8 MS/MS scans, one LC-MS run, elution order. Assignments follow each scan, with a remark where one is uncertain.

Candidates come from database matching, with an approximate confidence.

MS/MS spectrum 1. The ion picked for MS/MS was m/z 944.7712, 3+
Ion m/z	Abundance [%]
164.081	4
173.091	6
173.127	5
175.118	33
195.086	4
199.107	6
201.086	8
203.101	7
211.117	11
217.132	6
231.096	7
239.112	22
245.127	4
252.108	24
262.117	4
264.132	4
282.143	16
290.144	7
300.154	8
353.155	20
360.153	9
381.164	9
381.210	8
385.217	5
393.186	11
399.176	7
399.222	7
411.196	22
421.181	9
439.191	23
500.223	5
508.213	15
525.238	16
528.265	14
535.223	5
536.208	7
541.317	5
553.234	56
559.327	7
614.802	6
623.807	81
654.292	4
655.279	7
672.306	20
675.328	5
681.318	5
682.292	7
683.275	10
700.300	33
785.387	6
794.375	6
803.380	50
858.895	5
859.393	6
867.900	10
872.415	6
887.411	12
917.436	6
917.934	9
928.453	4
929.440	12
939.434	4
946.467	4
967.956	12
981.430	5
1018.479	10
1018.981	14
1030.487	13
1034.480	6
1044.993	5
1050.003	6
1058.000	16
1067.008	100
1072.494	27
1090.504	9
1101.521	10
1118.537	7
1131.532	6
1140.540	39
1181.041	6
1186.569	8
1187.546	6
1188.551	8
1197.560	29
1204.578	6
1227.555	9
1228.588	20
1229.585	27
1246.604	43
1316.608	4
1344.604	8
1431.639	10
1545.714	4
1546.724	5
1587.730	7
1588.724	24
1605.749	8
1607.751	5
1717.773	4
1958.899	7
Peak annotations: 175.12 is y(1); 290.14 is y(2); 559.33 is y(4); 946.47 is y(9); 1118.54 is y(11); 1246.60 is y(13); 623.81 is y(13)++; 681.32 is y(14)++; 1605.75 is y(16); 803.38 is y(16)++; 867.90 is y(17)++; 917.44 is y(18)++; 967.96 is y(19)++; 1018.48 is y(20)++; 1067.01 is y(21)++; 1140.54 is y(22)++; 1197.56 is y(23)++; 1316.61 is y(25)++; 201.09 is b(2); 439.19 is b(4); 553.23 is b(5); 700.30 is b(6); 399.18 is b(7)++; 500.22 is b(9)++; 1227.56 is b(11); 541.32 is y(4)-H2O; 785.39 is y(7)-NH3; 872.42 is y(8)-NH3; 928.45 is y(9)-H2O; 929.44 is y(9)-NH3; 1030.49 is y(10)-NH3; 1101.52 is y(11)-NH3; 1228.59 is y(13)-H2O; 1229.59 is y(13)-NH3; 614.80 is y(13)-H2O++; 1344.60 is y(14)-NH3; 1587.73 is y(16)-H2O; 1588.72 is y(16)-NH3; 794.38 is y(16)-H2O++; 1717.77 is y(17)-NH3; 858.90 is y(17)-H2O++; 859.39 is y(17)-NH3++; 1058.00 is y(21)-H2O++; 1131.53 is y(22)-H2O++; 1188.55 is y(23)-H2O++; 421.18 is b(4)-H2O; 535.22 is b(5)-H2O; 536.21 is b(5)-NH3; 682.29 is b(6)-H2O; 683.28 is b(6)-NH3; 981.43 is b(9)-H2O; 654.29 is b(12)-NH3++; 173.09 is a(2); 411.20 is a(4); 525.24 is a(5); 672.31 is a(6); 199.11 is int. PT; 203.10 is int. TT; 211.12 is int. TH-CO; 217.13 is int. FP-CO; 231.10 is int. ET; 239.11 is int. TH; 245.13 is int. FP; 252.11 is int. HN; 262.12 is int. NF; 282.14 is int. PTT-H2O; 300.15 is int. PTT; 353.16 is int. THN; 360.15 is int. PFN(deam); 385.22 is int. IRD; 399.22 is int. PTTV; 528.27 is int. PTTVE; 917.93 is y(18)++ iso1; 1018.98 is y(20)++ iso1
ID: AETHNFPTTVEPFN(deam)GAATGSGGEIRDR (near certain)
PTMs: deamidation on N14 | Calculated monoisotopic mass: 2831.3111 Da | Precursor error: -6.8 ppm

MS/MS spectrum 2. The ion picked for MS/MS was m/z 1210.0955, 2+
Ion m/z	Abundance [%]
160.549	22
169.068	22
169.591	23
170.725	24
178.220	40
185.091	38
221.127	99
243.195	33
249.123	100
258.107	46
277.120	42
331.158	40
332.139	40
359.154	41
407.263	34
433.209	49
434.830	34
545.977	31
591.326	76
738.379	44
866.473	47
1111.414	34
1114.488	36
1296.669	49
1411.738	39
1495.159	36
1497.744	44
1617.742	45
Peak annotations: 407.26 is y(3); 738.38 is y(5); 866.47 is y(6); 1296.67 is y(10); 1497.74 is y(12); 249.12 is b(2); 591.33 is y(4)-H2O; 433.21 is b(4)-H2O; 221.13 is a(2); 331.16 is int. TTQ; 359.15 is int. TQE
ID: TFTTQETLSNSETIKEW(ox)FLK (toss-up)

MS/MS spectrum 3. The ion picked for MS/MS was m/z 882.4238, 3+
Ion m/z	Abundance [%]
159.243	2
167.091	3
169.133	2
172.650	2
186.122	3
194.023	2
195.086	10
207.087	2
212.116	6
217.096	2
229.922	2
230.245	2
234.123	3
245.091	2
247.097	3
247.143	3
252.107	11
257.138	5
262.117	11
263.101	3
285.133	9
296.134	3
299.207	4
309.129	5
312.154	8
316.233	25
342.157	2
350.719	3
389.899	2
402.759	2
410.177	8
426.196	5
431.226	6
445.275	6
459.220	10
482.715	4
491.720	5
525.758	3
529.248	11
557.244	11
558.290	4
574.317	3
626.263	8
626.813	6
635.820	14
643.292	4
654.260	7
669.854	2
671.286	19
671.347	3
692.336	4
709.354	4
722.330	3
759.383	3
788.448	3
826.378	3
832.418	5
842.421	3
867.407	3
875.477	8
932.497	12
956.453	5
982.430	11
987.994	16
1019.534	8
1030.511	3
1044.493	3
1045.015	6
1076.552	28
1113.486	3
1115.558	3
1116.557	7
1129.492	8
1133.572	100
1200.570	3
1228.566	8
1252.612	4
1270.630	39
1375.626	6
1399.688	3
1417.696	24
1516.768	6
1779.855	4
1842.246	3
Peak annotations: 316.23 is y(2); 445.28 is y(3); 574.32 is y(4); 788.45 is y(6); 875.48 is y(7); 932.50 is y(8); 1019.53 is y(9); 1076.55 is y(10); 1133.57 is y(11); 1270.63 is y(12); 635.82 is y(12)++; 1417.70 is y(13); 709.35 is y(13)++; 1516.77 is y(14); 832.42 is y(15)++; 987.99 is y(18)++; 1045.02 is y(19)++; 262.12 is b(2); 557.24 is b(5); 671.29 is b(6); 867.41 is b(8); 982.43 is b(9); 491.72 is b(9)++; 1129.49 is b(10); 1228.57 is b(11); 1375.63 is b(12); 186.12 is y(1)-NH3; 299.21 is y(2)-NH3; 1115.56 is y(11)-H2O; 1116.56 is y(11)-NH3; 558.29 is y(11)-H2O++; 1252.61 is y(12)-H2O; 626.81 is y(12)-H2O++; 1399.69 is y(13)-H2O; 245.09 is b(2)-NH3; 654.26 is b(6)-NH3; 482.72 is b(9)-H2O++; 234.12 is a(2); 529.25 is a(5); 643.29 is a(6); 1200.57 is a(11); 167.09 is int. GH-CO; 195.09 is int. GH; 247.14 is int. FV; 252.11 is int. HN; 257.14 is int. FH-CO; 263.10 is int. DF; 285.13 is int. FH; 296.13 is int. TGH; 309.13 is int. GHN; 312.15 is int. PVD; 342.16 is int. FHG; 410.18 is int. NTGH; 426.20 is int. NPVD; 459.22 is int. PVDF
ID: FNTGHNPVDFVFHGGSGSTLEEIR(me2) (very likely)
PTMs: dimethylation on R24 | Calculated monoisotopic mass: 2644.2670 Da | Precursor error: -6.6 ppm

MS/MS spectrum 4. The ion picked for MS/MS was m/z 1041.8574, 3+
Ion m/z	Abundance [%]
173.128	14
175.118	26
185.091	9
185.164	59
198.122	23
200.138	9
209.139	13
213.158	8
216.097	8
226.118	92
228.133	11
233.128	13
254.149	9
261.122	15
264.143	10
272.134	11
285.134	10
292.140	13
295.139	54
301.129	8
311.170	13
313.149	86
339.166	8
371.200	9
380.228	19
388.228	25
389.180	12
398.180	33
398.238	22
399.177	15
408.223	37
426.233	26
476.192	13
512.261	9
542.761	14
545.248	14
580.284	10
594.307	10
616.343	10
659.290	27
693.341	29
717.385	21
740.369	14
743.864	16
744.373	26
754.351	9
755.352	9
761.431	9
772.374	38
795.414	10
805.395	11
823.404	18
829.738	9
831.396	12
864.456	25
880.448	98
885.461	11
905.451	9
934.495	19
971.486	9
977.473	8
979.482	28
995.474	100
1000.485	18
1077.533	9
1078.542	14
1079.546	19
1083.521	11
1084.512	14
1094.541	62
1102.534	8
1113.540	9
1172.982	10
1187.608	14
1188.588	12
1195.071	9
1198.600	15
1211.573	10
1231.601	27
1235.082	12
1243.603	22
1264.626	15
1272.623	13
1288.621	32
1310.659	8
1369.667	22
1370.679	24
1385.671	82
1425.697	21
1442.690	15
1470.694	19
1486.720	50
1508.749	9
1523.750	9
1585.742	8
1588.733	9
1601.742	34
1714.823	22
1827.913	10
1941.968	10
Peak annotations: none
ID: not identified

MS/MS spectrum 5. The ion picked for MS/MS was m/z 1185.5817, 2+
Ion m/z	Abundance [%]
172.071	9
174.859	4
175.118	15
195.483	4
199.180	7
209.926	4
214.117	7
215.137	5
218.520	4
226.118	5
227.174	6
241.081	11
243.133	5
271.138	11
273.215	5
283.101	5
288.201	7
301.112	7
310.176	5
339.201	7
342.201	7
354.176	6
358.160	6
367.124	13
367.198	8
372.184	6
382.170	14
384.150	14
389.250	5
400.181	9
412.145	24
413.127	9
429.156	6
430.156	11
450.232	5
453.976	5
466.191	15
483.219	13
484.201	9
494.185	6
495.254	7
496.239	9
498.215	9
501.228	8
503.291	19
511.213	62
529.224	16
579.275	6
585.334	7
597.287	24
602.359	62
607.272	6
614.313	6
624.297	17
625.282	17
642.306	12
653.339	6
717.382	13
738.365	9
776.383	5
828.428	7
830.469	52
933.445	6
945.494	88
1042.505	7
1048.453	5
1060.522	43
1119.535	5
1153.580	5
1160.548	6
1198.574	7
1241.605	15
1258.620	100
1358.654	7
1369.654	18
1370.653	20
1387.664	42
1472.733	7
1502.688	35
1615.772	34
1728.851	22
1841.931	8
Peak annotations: 175.12 is y(1); 288.20 is y(2); 389.25 is y(3); 503.29 is y(4); 602.36 is y(5); 717.38 is y(6); 830.47 is y(7); 945.49 is y(8); 1060.52 is y(9); 1258.62 is y(11); 1387.66 is y(12); 1502.69 is y(13); 1615.77 is y(14); 1728.85 is y(15); 1841.93 is y(16); 430.16 is b(4); 529.22 is b(5); 642.31 is b(6); 585.33 is y(5)-NH3; 1042.51 is y(9)-H2O; 1369.65 is y(12)-H2O; 241.08 is b(2)-H2O; 412.15 is b(4)-H2O; 413.13 is b(4)-NH3; 511.21 is b(5)-H2O; 624.30 is b(6)-H2O; 625.28 is b(6)-NH3; 738.37 is b(7)-NH3; 501.23 is a(5); 614.31 is a(6); 172.07 is int. GN; 199.18 is int. LL-CO; 214.12 is int. NV; 215.14 is int. TL; 227.17 is int. LL; 271.14 is int. GNV; 283.10 is int. EGN-H2O; 301.11 is int. EGN; 342.20 is int. LLD; 358.16 is int. LDE; 400.18 is int. EGNV; 429.16 is int. PTN(deam)D; 1370.65 is y(12)-H2O iso1
ID: EEGNVLLLDEPTN(deam)DLDVNTLR (near certain)
PTMs: deamidation on N13 | Calculated monoisotopic mass: 2369.1598 Da | Precursor error: -4.6 ppm

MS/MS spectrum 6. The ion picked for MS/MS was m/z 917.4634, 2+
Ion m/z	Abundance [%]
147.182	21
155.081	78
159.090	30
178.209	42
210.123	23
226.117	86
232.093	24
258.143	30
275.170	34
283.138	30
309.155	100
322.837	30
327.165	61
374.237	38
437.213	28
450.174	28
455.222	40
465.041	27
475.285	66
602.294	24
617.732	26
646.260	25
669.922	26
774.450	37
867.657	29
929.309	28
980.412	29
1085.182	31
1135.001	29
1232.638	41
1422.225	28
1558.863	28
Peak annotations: 275.17 is y(2); 374.24 is y(3); 475.29 is y(4); 774.45 is y(6); 1232.64 is y(11); 155.08 is b(2); 226.12 is b(3); 327.17 is b(4); 455.22 is b(5); 602.29 is b(6); 258.14 is y(2)-NH3; 309.16 is b(4)-H2O; 437.21 is b(5)-H2O; 159.09 is immonium W
ID: (+26)-AGATQFGSGWAWLTVQK (very likely)
PTMs: an acetaldehyde adduct on the N-terminus | Calculated monoisotopic mass: 1832.9210 Da | Precursor error: -4.8 ppm

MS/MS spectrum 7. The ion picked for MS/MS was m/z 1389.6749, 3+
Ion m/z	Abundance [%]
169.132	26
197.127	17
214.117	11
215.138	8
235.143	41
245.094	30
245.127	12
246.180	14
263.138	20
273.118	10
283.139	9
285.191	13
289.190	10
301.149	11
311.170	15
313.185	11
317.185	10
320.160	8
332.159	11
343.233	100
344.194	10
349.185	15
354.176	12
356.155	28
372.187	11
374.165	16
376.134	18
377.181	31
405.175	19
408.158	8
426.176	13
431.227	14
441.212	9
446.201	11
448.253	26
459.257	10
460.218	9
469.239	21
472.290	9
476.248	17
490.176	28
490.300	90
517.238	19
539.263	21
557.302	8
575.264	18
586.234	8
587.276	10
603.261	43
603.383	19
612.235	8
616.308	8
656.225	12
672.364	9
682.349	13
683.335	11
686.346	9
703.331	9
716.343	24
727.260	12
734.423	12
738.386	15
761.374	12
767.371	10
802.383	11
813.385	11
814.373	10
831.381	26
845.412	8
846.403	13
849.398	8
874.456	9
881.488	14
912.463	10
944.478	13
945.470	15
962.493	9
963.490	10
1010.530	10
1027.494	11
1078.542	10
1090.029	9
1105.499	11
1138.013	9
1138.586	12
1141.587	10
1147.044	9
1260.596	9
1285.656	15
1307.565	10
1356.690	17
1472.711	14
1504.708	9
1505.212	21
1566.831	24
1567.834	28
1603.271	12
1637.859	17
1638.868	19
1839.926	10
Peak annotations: 246.18 is y(2); 343.23 is y(3); 490.30 is y(4); 603.38 is y(5); 734.42 is y(6); 881.49 is y(7); 1010.53 is y(8); 1138.59 is y(9); 1285.66 is y(10); 1356.69 is y(11); 1566.83 is y(13); 1637.86 is y(14); 1839.93 is y(16); 1147.04 is y(21)++; 1504.71 is y(27)++; 263.14 is b(2); 320.16 is b(3); 377.18 is b(4); 476.25 is b(5); 849.40 is b(9); 962.49 is b(10); 472.29 is y(4)-H2O; 1472.71 is y(27)-CH4SO++; 245.13 is b(2)-H2O; 616.31 is b(7)-H2O; 944.48 is b(10)-H2O; 945.47 is b(10)-NH3; 1141.59 is b(12)-NH3; 235.14 is a(2); 349.19 is a(4); 448.25 is a(5); 214.12 is int. VGG; 273.12 is int. SAN; 301.15 is int. GGVS; 313.19 is int. VGGV; 344.19 is int. FPV; 372.19 is int. VSAN; 374.17 is int. SANT; 376.13 is int. PM(ox)M; 405.18 is int. FQE; 408.16 is int. EFM; 441.21 is int. PVPM(ox); 490.18 is int. PM(ox)MN; 539.26 is int. FMIF; 557.30 is int. PIAFQ; 603.26 is int. PM(ox)MNI; 686.35 is int. PIAFQE; 716.34 is int. PM(ox)MNII; 963.49 is b(10) iso1; 1505.21 is y(27)++ iso1; 1567.83 is y(13) iso1; 1638.87 is y(14) iso1
ID: YVGGVSANTLPVPM(ox)MNIIN(deam)GGSHSDAPIAFQEFMIFPVK selected as M+1 (very likely)
PTMs: oxidation on M14 and deamidation on N19 | Calculated monoisotopic mass: 4165.0363 Da

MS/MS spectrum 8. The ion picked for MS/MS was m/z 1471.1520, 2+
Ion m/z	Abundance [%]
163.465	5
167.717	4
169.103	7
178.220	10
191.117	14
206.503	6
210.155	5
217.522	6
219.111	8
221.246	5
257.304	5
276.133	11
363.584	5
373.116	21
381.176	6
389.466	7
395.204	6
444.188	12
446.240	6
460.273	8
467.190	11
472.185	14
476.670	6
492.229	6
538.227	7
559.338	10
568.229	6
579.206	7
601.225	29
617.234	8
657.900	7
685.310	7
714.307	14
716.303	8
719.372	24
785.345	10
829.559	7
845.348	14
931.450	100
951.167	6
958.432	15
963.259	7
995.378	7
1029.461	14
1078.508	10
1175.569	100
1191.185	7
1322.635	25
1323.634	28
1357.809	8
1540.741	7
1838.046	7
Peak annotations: 460.27 is y(4); 559.34 is y(5); 719.37 is y(6); 931.45 is y(8); 1078.51 is y(9); 1175.57 is y(10); 1322.64 is y(11); 1540.74 is y(13); 219.11 is b(2); 276.13 is b(3); 538.23 is b(5); 191.12 is a(2); 373.12 is int. PDC(cam); 467.19 is int. FGFD; 472.19 is int. PDC(cam)V; 601.23 is int. PDC(cam)VE; 617.23 is int. PFPDC(cam); 714.31 is int. PDC(cam)VEL; 716.30 is int. PFPDC(cam)V; 1323.63 is y(11) iso1
ID: AFGFDLN(deam)GASM(ox)ASDAFFPFPDC(cam)VELAK (toss-up); AFGFDLNGASM(ox)ASDAFFPFPDC(cam)VELAK selected as M+1 (long shot)

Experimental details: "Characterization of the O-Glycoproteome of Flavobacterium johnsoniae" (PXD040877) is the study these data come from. organism=Flavobacterium johnsoniae UW101. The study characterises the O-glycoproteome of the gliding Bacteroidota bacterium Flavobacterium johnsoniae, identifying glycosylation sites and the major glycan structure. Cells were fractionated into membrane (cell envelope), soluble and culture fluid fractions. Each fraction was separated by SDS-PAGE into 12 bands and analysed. Conditions of this sample: strain: UW101; material: soluble fraction; extract: SDS-PAGE gel bands, trypsin digest. The protein sample was treated with trypsin for digestion. MS instrument: Orbitrap Fusion Lumos.